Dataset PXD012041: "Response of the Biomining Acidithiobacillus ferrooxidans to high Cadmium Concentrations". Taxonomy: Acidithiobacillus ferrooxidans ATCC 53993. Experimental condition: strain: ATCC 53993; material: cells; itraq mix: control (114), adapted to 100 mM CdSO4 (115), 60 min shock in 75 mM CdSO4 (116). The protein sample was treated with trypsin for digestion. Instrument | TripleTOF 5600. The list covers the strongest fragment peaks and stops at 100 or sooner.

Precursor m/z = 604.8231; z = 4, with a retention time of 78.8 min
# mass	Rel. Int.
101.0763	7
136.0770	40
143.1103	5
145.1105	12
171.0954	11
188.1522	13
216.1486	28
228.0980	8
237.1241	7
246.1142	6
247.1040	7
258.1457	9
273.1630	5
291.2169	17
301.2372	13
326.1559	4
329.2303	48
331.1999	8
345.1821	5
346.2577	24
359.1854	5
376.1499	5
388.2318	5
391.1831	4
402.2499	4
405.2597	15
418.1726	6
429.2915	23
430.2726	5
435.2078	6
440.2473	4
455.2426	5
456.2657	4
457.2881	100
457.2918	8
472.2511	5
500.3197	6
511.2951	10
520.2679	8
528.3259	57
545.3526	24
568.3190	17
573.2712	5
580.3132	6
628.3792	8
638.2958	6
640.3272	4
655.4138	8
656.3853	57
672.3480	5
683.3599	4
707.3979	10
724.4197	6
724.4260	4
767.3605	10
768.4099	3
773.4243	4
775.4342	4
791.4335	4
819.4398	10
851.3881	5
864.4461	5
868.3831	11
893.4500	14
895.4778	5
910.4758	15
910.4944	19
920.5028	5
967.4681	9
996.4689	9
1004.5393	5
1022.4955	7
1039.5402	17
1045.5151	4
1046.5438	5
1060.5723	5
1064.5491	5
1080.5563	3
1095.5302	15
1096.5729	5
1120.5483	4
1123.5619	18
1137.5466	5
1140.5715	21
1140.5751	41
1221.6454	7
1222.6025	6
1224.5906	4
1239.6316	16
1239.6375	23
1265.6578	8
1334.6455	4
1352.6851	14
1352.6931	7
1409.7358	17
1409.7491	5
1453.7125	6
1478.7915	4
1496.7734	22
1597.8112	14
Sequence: (+144.10)-AIQAQYTSGLVTEGERYNK(+144.10), firm, 99%
Chemical formula: C100[13C]6H170N28[15N]2O34; Theoretical neutral mass: 2415.2638 Da; Explained intensity: 60%; Species: Acidithiobacillus ferrooxidans; Stretches of unproven order: G14-E15
Identified fragments: b3 (457.2881), b5 (656.3853), b4 (528.3259), b2 (329.2303), y8 (1140.5751), imm. Y (136.0770), b1 (216.1486), y9 (1239.6375), a3 (429.2915), y12 (1496.7734), y6 (910.4944), y8-NH3 (1123.5619), y1 (291.2169), y3 (568.3190), y7 (1039.5402), y2 (405.2597), y6-NH3 (893.4500), y13 (1597.8112), a2 (301.2372), a1 (188.1522), cleaved tag (145.1105), b4-NH3 (511.2951), y4-NH3 (707.3979), b6 (819.4398), SGL internal (258.1457), y7++ (520.2679), y7-NH3 (1022.4955), y9-H2O (1221.6454), y9-NH3 (1222.6025), y4 (724.4197), b9 (1064.5491), y11 (1409.7491), b7 (920.5028), y2-NH3 (388.2318), b9-H2O (1046.5438), y12-H2O (1478.7915)